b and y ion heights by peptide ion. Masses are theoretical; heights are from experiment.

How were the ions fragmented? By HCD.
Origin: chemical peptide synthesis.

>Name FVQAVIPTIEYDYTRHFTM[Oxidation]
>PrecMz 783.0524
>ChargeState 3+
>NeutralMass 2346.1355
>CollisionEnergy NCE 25
m/z	int	Annotation
845.383	1.00	y13++
901.925	0.57	y14++
986.977	0.50	y16++
951.459	0.40	y15++
1051.007	0.32	y17++
375.203	0.23	b3
247.144	0.22	b2
446.240	0.18	b4
545.308	0.12	b5
1249.531	0.04	y9
658.392	0.04	b6
551.228	0.03	y4
1689.758	0.03	y13
971.440	0.03	y7
267.101	0.02	y2
746.332	0.02	y11++
1086.467	0.02	y8
796.856	0.02	y12++
808.377	0.02	y6
414.169	0.01	y3
689.790	0.01	y10++
1378.573	0.01	y10
166.053	0.01	y1
486.224	0.01	y7++
625.269	0.01	y9++
//

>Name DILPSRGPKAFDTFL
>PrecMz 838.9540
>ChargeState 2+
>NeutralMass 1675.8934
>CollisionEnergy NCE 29
m/z	int	Annotation
229.118	1.00	b2
668.356	0.55	y12++
649.349	0.28	b12++
1335.706	0.27	y12
724.898	0.25	y13++
342.202	0.20	b3
279.170	0.18	y2
964.557	0.17	b9
781.440	0.14	y14++
1035.595	0.12	b10
773.407	0.11	b14++
1297.690	0.09	b12
682.388	0.08	b6
1182.663	0.08	b11
699.872	0.07	b13++
591.835	0.06	b11++
380.218	0.05	y3
518.301	0.05	b10++
739.410	0.05	b7
938.498	0.03	y8
642.313	0.03	y5
995.520	0.03	y9
576.314	0.03	y10++
469.753	0.02	y8++
495.245	0.02	y4
1238.653	0.02	y11
132.102	0.02	y1
1398.738	0.02	b13
1448.790	0.02	y13
713.350	0.02	y6
526.287	0.01	b5
836.462	0.01	b8
439.255	0.01	b4
1151.621	0.01	y10
//

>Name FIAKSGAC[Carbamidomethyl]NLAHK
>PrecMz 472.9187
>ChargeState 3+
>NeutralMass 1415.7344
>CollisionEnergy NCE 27
m/z	int	Annotation
578.798	1.00	y11++
635.340	0.21	y12++
957.457	0.11	y9
261.160	0.11	b2
543.280	0.10	y10++
479.232	0.06	y9++
355.209	0.05	y3
582.336	0.05	y5
284.172	0.04	y2
147.113	0.04	y1
742.366	0.03	y6
870.425	0.03	y8
468.293	0.03	y4
371.687	0.02	y6++
675.382	0.01	b7
949.456	0.01	b9
475.232	0.01	b9++
332.197	0.01	b3
835.413	0.01	b8
435.716	0.01	y8++
291.672	0.01	y5++
531.774	0.01	b10++
813.404	0.01	y7
407.205	0.01	y7++
418.210	0.01	b8++
1133.577	0.01	b11
604.345	0.01	b6
338.195	0.01	b7++
460.292	0.01	b4
1085.552	0.01	y10
234.650	0.01	y4++
//

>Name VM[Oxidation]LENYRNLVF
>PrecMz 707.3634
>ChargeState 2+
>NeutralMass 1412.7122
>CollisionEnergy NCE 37
m/z	int	Annotation
166.086	1.00	y1
1167.616	0.38	y9
247.111	0.26	b2
1054.532	0.17	y8
925.489	0.16	y7
1036.488	0.11	b8
811.446	0.06	y6
360.195	0.04	b3
265.155	0.04	y2
648.383	0.04	y5
1149.572	0.04	b9
518.748	0.04	b8++
461.726	0.02	b7++
922.445	0.02	b7
489.238	0.01	b4
575.290	0.01	b9++
//

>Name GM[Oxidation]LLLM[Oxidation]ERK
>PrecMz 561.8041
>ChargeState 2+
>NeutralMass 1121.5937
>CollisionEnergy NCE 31
m/z	int	Annotation
692.376	1.00	y5
205.064	1.00	b2
805.460	0.74	y6
318.148	0.72	b3
918.544	0.60	y7
459.776	0.45	y7++
579.292	0.39	y4
403.234	0.23	y6++
303.214	0.16	y2
431.232	0.14	b4
432.257	0.13	y3
533.293	0.07	y8++
346.692	0.07	y5++
147.113	0.07	y1
290.150	0.05	y4++
544.316	0.04	b5
//

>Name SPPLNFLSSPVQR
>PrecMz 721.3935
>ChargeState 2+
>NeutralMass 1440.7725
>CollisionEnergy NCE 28
m/z	int	Annotation
677.878	1.00	y12++
1257.695	0.82	y11
673.363	0.65	y6
786.447	0.54	y7
185.092	0.53	b2
629.351	0.43	y11++
1047.558	0.40	y9
933.515	0.35	y8
586.331	0.26	y5
499.299	0.24	y4
282.145	0.23	b3
656.340	0.19	b6
395.229	0.19	b4
509.272	0.16	b5
769.424	0.13	b7
1160.642	0.12	y10
175.119	0.07	y1
856.456	0.05	b8
303.178	0.04	y2
943.488	0.03	b9
1139.609	0.01	b11
402.246	0.01	y3
1267.668	0.01	b12
524.283	0.01	y9++
1354.748	0.01	y12
//

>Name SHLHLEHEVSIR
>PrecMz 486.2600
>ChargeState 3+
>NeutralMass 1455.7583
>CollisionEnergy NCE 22
m/z	int	Annotation
616.841	1.00	y10++
560.299	0.53	y9++
225.098	0.50	b2
370.706	0.31	y6++
492.238	0.27	b8++
427.717	0.24	b7++
603.346	0.23	y5
474.303	0.19	y4
338.182	0.16	b3
717.368	0.12	b6
491.769	0.10	y8++
375.235	0.09	y3
740.405	0.08	y6
475.241	0.07	b4
359.188	0.07	b6++
541.773	0.06	b9++
435.227	0.06	y7++
982.532	0.04	y8
588.325	0.04	b5
869.448	0.03	y7
175.119	0.03	y1
585.289	0.02	b10++
685.370	0.02	y11++
//